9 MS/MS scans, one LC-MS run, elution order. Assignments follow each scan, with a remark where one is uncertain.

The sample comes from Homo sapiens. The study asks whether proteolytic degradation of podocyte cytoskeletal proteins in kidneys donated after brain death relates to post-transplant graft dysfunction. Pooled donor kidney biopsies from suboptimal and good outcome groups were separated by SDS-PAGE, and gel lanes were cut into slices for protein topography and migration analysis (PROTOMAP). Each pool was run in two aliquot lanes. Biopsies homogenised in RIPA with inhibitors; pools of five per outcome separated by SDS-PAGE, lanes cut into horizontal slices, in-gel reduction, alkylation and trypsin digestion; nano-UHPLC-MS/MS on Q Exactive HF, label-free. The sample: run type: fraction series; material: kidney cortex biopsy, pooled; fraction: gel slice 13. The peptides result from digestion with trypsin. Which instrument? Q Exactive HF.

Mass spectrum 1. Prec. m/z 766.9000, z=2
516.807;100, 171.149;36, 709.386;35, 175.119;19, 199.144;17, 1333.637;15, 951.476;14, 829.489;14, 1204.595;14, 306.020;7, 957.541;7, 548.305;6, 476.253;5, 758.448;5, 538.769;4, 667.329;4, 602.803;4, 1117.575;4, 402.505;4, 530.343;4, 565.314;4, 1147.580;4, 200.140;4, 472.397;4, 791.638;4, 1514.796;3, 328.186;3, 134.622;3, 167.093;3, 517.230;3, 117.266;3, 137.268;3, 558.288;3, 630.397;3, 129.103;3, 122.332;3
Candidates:
  VVESC[Carbamidomethyl]QAEVNKLR at M+1	very strong
Monoisotopic mass: 1530.7824 Da
Annotated peaks: 171.15 = a2, 175.12 = y1, 199.14 = b2, 1333.64 = y11, 829.49 = y7, 1204.60 = y10, 957.54 = y8, 758.45 = y6, 667.33 = y11^2+, 602.80 = y10^2+, 1117.58 = y9, 530.34 = y4, 328.19 = b3

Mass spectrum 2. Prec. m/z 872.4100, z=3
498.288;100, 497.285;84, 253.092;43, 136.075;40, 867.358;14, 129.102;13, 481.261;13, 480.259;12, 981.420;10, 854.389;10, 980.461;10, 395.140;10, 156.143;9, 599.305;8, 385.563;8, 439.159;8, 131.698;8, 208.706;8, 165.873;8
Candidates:
  DHADVSNQLYAC[Carbamidomethyl]YAIGKDVQAM[Oxidation]K at M+2	weak
Annotated peaks: 253.09 = b2, 136.08 = immonium Y, 867.36 = b8, 129.10 = y1-H2O, 980.46 = b9, 395.14 = internal YAC[Carbamidomethyl], 439.16 = b4

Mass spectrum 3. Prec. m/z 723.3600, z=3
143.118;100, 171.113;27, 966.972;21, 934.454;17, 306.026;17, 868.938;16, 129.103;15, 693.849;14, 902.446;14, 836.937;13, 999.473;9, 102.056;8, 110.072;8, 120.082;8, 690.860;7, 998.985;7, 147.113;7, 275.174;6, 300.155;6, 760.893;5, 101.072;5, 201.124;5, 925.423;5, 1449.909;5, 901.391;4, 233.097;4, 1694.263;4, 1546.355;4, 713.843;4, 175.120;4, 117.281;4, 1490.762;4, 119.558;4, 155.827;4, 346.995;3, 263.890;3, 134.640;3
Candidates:
  GIEMSEVRLNLDKM[Oxidation]MEQK at M+1	weak
  GIEMSEVRLNLDKMM[Oxidation]EQK at M+1	weak
These differ only in where the modification sits.
Annotated peaks (best match): 143.12 = a2, 171.11 = b2, 934.45 = y15^2+, 868.94 = y14^2+, 129.10 = y1-H2O, 902.45 = b8, 836.94 = y14-CH4SO^2+, 102.06 = immonium E, 998.99 = y16^2+, 147.11 = y1, 275.17 = y2, 300.16 = b3, 760.89 = y12^2+, 101.07 = immonium Q, 925.42 = y7

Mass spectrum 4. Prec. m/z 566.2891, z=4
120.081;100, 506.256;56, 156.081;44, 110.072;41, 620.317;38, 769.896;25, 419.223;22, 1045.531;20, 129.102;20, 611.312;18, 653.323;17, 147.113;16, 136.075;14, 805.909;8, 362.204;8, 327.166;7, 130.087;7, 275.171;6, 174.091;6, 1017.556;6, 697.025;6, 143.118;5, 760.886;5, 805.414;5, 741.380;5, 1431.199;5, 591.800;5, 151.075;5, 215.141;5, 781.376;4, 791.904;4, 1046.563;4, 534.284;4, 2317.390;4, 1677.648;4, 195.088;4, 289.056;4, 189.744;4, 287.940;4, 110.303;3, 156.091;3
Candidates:
  [Acetyl]-WRYPSLSLHGIEGAFSGSGAK	moderate
Annotated peaks: 120.08 = immonium F, 506.26 = y6, 110.07 = immonium H, 620.32 = b10^2+, 769.90 = b13^2+, 419.22 = y5, 1045.53 = b8, 129.10 = y1-H2O, 611.31 = b10-H2O^2+, 653.32 = y7, 147.11 = y1, 136.08 = immonium Y, 805.91 = b14^2+ isotope, 362.20 = y4, 327.17 = y7^2+, 130.09 = y1-NH3, 275.17 = y3, 1017.56 = a8, 760.89 = b13-H2O^2+, 805.41 = b14^2+, 741.38 = b12^2+, 591.80 = b9^2+, 781.38 = y9, 195.09 = internal HG

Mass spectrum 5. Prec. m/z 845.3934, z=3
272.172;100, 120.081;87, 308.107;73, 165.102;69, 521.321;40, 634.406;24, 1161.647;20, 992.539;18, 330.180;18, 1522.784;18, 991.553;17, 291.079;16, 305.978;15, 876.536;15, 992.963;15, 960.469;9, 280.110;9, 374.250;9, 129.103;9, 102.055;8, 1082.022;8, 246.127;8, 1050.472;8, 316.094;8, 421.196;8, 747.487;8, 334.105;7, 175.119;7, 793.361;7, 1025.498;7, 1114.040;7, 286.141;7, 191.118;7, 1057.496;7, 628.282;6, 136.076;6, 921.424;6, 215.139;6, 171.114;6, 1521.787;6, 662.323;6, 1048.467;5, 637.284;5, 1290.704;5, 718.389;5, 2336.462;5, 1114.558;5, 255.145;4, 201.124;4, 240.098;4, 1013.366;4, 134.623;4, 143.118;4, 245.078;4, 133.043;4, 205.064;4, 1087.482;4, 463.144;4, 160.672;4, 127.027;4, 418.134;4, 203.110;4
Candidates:
  FC[Carbamidomethyl]LEGM[Oxidation]EESGSEGLDELIFARK at M+1	very strong
Monoisotopic mass: 2532.1512 Da
Annotated peaks: 120.08 = immonium F, 308.11 = b2, 521.32 = y4, 634.41 = y5, 1161.65 = y10, 1522.78 = y14 isotope, 991.55 = y8, 876.54 = y7, 280.11 = a2, 374.25 = y3, 129.10 = y1-H2O, 102.06 = immonium E, 316.09 = internal EGM[Oxidation]-H2O, 421.20 = b3, 747.49 = y6, 334.11 = internal EGM[Oxidation], 286.14 = internal GLD, 1521.79 = y14, 1048.47 = y19-NH3^2+, 1290.70 = y11, 133.04 = immonium C(cam)

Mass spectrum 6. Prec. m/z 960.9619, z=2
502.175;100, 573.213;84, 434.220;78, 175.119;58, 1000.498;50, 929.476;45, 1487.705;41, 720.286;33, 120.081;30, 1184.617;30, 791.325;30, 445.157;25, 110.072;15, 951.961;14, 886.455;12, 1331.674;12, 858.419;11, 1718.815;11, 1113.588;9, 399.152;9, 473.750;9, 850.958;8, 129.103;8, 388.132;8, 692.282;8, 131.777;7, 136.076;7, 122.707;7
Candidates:
  C[Pyro-carbamidomethyl]PFGGAFALAAGLRDC[Carbamidomethyl]VR	weak
Annotated peaks: 502.18 = b5, 573.21 = b6, 434.22 = y3, 175.12 = y1, 1000.50 = y9-NH3, 929.48 = y8-NH3, 1487.71 = b15, 720.29 = b7, 120.08 = immonium F, 1184.62 = y11-NH3, 791.33 = b8, 445.16 = b4, 951.96 = prec-H2O^2+, 1331.67 = y12-NH3, 858.42 = y7-NH3, 1113.59 = y10-NH3, 388.13 = b3, 692.28 = a7

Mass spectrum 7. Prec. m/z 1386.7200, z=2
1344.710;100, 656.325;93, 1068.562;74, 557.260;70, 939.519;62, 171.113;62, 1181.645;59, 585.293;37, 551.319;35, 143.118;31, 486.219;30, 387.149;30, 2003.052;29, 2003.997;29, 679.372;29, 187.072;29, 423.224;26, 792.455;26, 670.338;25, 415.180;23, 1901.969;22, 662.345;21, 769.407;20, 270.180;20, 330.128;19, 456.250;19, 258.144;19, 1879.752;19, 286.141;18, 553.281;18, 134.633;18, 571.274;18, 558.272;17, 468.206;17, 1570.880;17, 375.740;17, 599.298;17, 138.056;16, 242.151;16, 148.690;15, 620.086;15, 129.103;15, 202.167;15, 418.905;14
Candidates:
  AVVGEEALTSEDLLYLEFLQKFEK at M+1	very strong
Monoisotopic mass: 2770.4317 Da
Annotated peaks: 1344.71 = y10, 656.33 = b7, 1068.56 = y8, 939.52 = y7, 171.11 = b2, 1181.65 = y9, 585.29 = b6, 551.32 = y4, 143.12 = a2, 387.15 = internal GEEA, 2003.05 = y16, 679.37 = y5, 187.07 = internal GE, 423.22 = y3, 792.46 = y6, 415.18 = internal VGEE, 1901.97 = y15, 662.35 = y5-NH3, 769.41 = b8, 270.18 = b3, 330.13 = internal EEA, 456.25 = b5, 258.14 = y2-H2O, 286.14 = internal VGE, 1570.88 = y12, 242.15 = internal LQ, 129.10 = y1-H2O

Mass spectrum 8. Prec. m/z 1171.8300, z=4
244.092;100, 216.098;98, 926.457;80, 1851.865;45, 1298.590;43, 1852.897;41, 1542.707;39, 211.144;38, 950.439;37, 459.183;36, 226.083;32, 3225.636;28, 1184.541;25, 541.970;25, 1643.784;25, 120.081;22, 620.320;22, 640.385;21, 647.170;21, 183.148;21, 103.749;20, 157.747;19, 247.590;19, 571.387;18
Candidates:
  NENTFLDLTVQQIEHLNKTYNTDVPLVLMNSFNTDEDTKK at M+2	very weak
  NENTFLDLTVQQIEHLN[Deamidated]KTYNTDVPLVLMNSFNTDEDTKK at M+1	very weak
  NENTFLDLTVQQIEHLNKTYN[Deamidated]TDVPLVLMNSFNTDEDTKK at M+1	very weak
The extra dalton could be deamidation or an isotope peak.
Annotated peaks (best match): 244.09 = b2, 216.10 = a2, 926.46 = y16^2+, 1298.59 = y11, 1542.71 = y13, 211.14 = internal PL, 950.44 = y8, 459.18 = b4, 226.08 = b2-H2O, 1184.54 = y10, 120.08 = immonium F, 620.32 = y5, 183.15 = internal PL-CO

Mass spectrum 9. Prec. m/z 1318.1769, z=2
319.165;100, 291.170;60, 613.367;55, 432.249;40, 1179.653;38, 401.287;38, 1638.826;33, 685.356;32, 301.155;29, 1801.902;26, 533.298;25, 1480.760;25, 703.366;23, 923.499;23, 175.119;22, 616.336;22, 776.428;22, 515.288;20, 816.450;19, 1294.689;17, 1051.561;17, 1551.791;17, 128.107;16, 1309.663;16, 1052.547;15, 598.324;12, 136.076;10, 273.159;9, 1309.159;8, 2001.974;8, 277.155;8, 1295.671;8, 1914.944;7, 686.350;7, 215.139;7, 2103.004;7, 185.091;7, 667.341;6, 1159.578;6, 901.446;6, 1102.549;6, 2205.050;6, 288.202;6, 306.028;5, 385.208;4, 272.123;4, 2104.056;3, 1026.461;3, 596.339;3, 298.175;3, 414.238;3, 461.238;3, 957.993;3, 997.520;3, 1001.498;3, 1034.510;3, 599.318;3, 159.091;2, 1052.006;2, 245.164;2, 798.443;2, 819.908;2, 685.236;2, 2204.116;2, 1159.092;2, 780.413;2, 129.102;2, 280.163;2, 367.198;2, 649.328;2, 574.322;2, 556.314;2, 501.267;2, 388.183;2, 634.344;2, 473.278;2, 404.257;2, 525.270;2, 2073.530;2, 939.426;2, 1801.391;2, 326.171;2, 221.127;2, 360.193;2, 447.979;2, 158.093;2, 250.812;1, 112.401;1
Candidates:
  [Acetyl]-LYITTSLYSAWDKQFYPDLIR	strong
Monoisotopic mass: 2634.3370 Da
Annotated peaks: 319.17 = b2, 291.17 = a2, 613.37 = y5, 432.25 = b3, 1179.65 = y9, 401.29 = y3, 1638.83 = y13, 301.16 = b2-H2O, 1801.90 = y14, 533.30 = b4, 1480.76 = y11, 703.37 = b6-H2O, 923.50 = y7, 175.12 = y1, 616.34 = b5-H2O, 776.43 = y6, 515.29 = b4-H2O, 816.45 = b7-H2O, 1294.69 = y10, 1051.56 = y8, 1551.79 = y12, 128.11 = a1, 1309.66 = prec-NH3^2+, 136.08 = immonium Y, 1309.16 = prec-H2O^2+, 277.16 = internal YI, 215.14 = internal IT, 2103.00 = b17-NH3, 901.45 = y14^2+, 1102.55 = y18^2+, 288.20 = y2, 596.34 = y5-NH3, 414.24 = b3-H2O, 957.99 = y15^2+, 997.52 = b8, 1001.50 = y16^2+, 159.09 = immonium W, 1052.01 = b17-NH3^2+, 819.91 = y13^2+, 2204.12 = y18, 1159.09 = y19^2+, 634.34 = b5, 404.26 = a3, 326.17 = internal PDL, 158.09 = y1-NH3